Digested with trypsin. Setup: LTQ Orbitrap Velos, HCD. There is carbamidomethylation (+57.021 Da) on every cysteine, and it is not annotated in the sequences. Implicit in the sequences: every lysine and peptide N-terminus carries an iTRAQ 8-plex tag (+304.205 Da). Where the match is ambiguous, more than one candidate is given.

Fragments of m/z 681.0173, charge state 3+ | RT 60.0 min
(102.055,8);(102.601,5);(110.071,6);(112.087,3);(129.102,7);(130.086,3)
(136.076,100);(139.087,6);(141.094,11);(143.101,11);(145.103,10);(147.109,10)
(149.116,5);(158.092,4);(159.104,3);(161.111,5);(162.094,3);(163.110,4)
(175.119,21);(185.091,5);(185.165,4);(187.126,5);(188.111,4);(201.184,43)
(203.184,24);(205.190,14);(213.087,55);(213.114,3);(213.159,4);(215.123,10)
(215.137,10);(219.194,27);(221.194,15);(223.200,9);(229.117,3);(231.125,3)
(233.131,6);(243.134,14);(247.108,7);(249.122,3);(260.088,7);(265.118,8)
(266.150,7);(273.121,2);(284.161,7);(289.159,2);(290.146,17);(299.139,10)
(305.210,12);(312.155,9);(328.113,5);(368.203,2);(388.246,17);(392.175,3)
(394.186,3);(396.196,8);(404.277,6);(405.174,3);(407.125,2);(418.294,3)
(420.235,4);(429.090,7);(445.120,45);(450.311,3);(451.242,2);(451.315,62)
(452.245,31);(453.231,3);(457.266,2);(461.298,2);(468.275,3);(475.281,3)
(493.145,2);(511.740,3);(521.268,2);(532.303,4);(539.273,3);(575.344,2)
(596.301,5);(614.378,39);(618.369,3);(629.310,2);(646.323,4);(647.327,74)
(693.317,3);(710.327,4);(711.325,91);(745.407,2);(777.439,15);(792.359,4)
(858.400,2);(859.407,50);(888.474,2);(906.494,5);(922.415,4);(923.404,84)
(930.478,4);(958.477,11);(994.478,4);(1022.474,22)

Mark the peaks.
102.055 Imm-E; 136.076 Imm-Y; 260.088 internal SGD; 305.210 intact tag; 312.155 internal PDV; 328.113 internal DPD; 451.315 y1; 452.245 b1; 475.281 b2-CH4SO; 521.268 b2-H2O; 532.303 b3-CH4SO; 539.273 b2; 596.301 b3; 614.378 y2; 647.327 b4-CH4SO; 693.317 b4-H2O; 711.325 b4; 777.439 y3; 859.407 b6-CH4SO; 888.474 y4-H2O; 906.494 y4; 923.404 b6; 958.477 b7-CH4SO; 994.478 a7; 1022.474 b7

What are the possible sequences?
M[Oxidation]SGDPDVLEYYK (prob. 99%)

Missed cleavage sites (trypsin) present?
No, none.

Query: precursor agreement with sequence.
A theoretical m/z of 681.0184 puts the error at -1.7 ppm.

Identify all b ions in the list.
b1, b2, b3, b4, b6 and b7.

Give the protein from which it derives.
GRB2-associated-binding protein 2 (Gab2, Q9EQH1, Rattus norvegicus), residues 41 to 52.